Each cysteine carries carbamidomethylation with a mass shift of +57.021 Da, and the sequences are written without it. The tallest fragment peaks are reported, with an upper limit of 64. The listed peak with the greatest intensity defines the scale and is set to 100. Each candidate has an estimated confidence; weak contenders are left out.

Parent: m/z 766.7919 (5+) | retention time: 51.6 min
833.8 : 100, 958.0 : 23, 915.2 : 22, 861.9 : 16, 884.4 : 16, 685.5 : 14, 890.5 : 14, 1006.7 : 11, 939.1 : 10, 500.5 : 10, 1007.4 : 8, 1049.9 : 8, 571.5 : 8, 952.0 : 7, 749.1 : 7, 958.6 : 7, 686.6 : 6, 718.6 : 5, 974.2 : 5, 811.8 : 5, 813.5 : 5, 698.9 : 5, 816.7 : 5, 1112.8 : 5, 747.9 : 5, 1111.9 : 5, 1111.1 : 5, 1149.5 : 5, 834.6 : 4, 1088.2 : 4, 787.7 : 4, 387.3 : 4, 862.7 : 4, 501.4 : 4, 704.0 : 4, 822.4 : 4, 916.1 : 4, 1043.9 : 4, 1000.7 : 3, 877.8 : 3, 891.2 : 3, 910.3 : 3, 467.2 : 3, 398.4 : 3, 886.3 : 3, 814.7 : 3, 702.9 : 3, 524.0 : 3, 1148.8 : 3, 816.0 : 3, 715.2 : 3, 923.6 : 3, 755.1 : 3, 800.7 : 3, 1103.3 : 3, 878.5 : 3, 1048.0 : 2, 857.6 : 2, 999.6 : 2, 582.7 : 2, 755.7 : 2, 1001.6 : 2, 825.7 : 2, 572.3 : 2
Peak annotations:
y3 +IVR 387.3
y4 +L 500.5
y5 +A 571.5
y6 +N 685.5
y7 +Q 813.5
b22+++ 884.4
b24+++ +YG 958.0
y17++ or b25+++ 1006.7
y4 isotope 501.4
y5 isotope 572.3
y6 isotope 686.6
y7 isotope 814.7
Best match: HLVDEPQNLIKQNCD[Methyl]QFEKLGEYGFQNALIVR
How sure: speculative
Also possible: HLVDE[Methyl]PQNLIKQNCDQFEKLGEYGFQNALIVR [speculative]; HLVDEPQNLIK[Methyl]QNCDQFEKLGEYGFQNALIVR [speculative]; HLVD[Methyl]EPQNLIKQNCDQFEKLGEYGFQNALIVR [speculative]
These differ only in where the modification sits.
Observed mass: 3828.923 Da

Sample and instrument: The sample was taken from Staphylococcus aureus. The sample: genotype: srtA deletion; treatment: albumin bait; extract: albumin pull-down. The proteins underwent trypsin digestion. Instrument: LTQ Orbitrap Elite (fragmentation by CID). The fragment scans are low resolution (about ±0.5 m/z).